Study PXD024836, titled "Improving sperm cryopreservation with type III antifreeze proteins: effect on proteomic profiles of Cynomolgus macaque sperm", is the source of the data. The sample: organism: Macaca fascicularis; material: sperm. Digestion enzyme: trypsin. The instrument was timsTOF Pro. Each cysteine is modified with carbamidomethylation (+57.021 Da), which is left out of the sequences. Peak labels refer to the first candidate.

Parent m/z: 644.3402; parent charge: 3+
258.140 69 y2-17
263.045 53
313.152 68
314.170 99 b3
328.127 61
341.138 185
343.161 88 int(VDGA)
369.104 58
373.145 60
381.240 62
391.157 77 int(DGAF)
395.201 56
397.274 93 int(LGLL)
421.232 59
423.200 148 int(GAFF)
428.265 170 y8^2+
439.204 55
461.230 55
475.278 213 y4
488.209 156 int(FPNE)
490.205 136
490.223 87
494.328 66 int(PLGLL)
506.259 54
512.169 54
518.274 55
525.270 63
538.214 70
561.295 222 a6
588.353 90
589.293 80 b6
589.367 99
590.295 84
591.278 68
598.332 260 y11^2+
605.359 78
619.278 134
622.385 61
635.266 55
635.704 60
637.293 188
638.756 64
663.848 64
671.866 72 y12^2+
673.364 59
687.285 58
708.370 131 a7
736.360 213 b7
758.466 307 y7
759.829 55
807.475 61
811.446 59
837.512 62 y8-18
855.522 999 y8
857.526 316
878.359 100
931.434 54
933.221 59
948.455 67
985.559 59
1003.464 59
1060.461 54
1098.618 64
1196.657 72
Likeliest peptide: VVDGAFFPNEPLGLLSQK - 90%
Mods: none | Theoretical neutral mass: 1930.0200 Da | Error: -11.0 ppm | Share of listed intensity explained: 50% | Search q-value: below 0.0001 | Observed mass: 1929.999 Da | Order not shown by the fragments: V1-D3, G4-F6, P8-E10, L12-L14, L15-K18